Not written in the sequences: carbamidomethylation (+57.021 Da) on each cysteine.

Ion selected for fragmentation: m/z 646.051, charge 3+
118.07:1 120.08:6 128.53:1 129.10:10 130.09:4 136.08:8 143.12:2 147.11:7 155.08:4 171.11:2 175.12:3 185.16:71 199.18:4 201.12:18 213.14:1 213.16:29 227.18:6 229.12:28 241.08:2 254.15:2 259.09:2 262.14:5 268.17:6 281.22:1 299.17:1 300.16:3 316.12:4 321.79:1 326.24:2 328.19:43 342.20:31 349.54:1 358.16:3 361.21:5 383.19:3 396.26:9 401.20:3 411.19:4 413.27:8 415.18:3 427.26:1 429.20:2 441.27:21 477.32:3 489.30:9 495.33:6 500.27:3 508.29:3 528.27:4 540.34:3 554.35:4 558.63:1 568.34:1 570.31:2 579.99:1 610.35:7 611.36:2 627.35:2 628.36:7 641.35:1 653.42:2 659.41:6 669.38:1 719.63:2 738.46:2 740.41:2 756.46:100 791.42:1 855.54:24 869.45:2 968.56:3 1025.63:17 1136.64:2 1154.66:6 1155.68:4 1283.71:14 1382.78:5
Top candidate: IVDILVEQ[Deamidated]GIVPGIKVDK
ID confidence: 0.99
Also possible: nothing close
Share of listed intensity explained: 84%
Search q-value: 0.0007
Protein match: Fructose-bisphosphate aldolase (LOC100836194, I1IN47)
Residues whose order the peaks leave open: I1-V2, E7-Q8, G9-I10, G13-I14
Interpreted peaks: 129.10 is y1-H2O, 130.09 is y1-NH3, 143.12 is internal-GI-CO, 147.11 is y1, 155.08 is internal-PG, 171.11 is internal-GI, 185.16 is a2, 199.18 is internal-IL-CO, 201.12 is internal-DI-CO, 213.16 is b2, 227.18 is internal-IL, 229.12 is internal-DI, 241.08 is internal-EQ[Deamidated]-H2O, 254.15 is internal-VPG, 259.09 is internal-EQ[Deamidated], 262.14 is y2, 268.17 is internal-PGI, 300.16 is internal-Q[Deamidated]GI, 316.12 is internal-EQ[Deamidated]G, 326.24 is internal-ILV, 328.19 is b3, 342.20 is internal-DIL, 358.16 is internal-VEQ[Deamidated], 361.21 is y3, 396.26 is internal-PGIK, 413.27 is a4, 415.18 is internal-VEQ[Deamidated]G, 429.20 is internal-EQ[Deamidated]GI, 441.27 is b4, 489.30 is y4, 495.33 is internal-PGIKV, 554.35 is b5, 653.42 is b6, 659.41 is y6, 738.46 is y7-H2O, 756.46 is y7, 855.54 is y8, 1025.63 is y10, 1283.71 is y12, 1382.78 is y13

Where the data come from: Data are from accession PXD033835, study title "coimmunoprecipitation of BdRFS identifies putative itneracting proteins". Sample from Brachypodium distachyon. Sample details: material: leaf; health: healthy; extract: co-immunoprecipitation eluate, in-gel trypsin digest. Proteins were proteolysed with trypsin. What were the spectra measured on? Q Exactive HF. Charge deconvolution was applied to those fragments whose charge was readable.